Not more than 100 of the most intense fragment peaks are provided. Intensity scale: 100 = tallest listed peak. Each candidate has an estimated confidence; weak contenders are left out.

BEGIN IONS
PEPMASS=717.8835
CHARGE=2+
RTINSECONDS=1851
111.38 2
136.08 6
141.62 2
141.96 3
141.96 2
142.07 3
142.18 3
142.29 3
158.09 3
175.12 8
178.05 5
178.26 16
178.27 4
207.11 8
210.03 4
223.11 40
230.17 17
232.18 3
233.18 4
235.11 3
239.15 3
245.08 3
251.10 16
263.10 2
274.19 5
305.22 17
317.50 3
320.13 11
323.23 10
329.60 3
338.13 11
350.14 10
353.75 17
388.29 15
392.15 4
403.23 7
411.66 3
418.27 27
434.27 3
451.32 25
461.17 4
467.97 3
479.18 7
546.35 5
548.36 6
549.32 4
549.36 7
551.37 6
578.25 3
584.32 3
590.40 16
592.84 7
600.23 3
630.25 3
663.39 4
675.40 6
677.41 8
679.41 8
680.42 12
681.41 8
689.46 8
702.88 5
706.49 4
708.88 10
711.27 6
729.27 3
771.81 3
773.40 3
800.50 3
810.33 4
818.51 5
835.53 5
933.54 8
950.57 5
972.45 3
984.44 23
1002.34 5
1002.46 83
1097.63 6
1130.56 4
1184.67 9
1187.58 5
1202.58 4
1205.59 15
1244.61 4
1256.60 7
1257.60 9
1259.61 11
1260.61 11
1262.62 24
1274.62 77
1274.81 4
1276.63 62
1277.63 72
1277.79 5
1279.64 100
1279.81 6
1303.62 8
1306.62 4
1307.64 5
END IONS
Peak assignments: 451.32: y_1 +K[TMTpro], 706.49: y_3 +VR, 835.53: y_4 +E, 418.27: y_4^2+, 950.57: y_5 +D, 1097.63: y_6 +F, 549.32: y_6^2+, 1184.67: y_7 +S, 592.84: y_7^2+, 251.10: b_2 +SY, 338.13: b_3 +S, 600.23: b_5 +FD, 729.27: b_6 +E, 984.44: b_8 +VR, 590.40: y_2-NH3, 689.46: y_3-NH3, 818.51: y_4-NH3, 933.54: y_5-NH3, 584.32: y_7-NH3^2+, 320.13: b_3-H2O, 711.27: b_6-H2O, 810.33: b_7-H2O, 223.11: a_2, 708.88: prec-H2O^2+, 350.14: int(SFD), 392.15: int(FDE), 479.18: int(SFDE), 136.08: imm(Y), 305.22: whole tag
Sequence: SYSFDEVRK[TMTpro]
Estimated probability: 0.99
Mods: a TMTpro tag on K9
Chemical formula: C58[13C]7H100N14[15N]2O20
Calculated mass: 1433.7475 Da
Mass error: +3.4 ppm
Intensity explained: 28%
Bond coverage: 6 of 8
Protein match: Nicotinamide phosphoribosyltransferase (Nampt, Q99KQ4)
Protein positions: 470-478
Observed mass: 1433.752 Da
Order taken from the database: S1-Y2, V7-R8

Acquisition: This one is from Mus musculus. Sample conditions: material: heart. The enzyme used for digestion was trypsin. The instrument was Orbitrap Fusion Lumos, and the fragmentation method was HCD.